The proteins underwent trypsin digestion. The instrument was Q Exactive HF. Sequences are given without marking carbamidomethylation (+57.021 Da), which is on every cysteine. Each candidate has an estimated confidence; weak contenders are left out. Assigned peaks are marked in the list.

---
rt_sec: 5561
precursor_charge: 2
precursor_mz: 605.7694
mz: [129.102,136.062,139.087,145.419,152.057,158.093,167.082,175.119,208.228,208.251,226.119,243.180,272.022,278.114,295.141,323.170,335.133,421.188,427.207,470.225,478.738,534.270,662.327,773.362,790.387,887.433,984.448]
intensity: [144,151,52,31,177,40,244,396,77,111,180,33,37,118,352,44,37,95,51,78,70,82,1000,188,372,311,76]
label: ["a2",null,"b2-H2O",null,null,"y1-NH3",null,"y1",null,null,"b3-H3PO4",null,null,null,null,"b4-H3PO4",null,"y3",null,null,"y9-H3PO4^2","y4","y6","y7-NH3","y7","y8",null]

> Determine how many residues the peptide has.
Length: 11 residues.

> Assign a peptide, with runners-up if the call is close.
GVS(+79.97)PQGAIMDR
Confidence: 99%

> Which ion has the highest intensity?
That's y6 at m/z 662.327, in other words the last 6 residues (GAIMDR), charge 1+.

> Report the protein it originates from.
Neutrophil cytosol factor 4 (Ncf4, P97369), residues 159 to 169.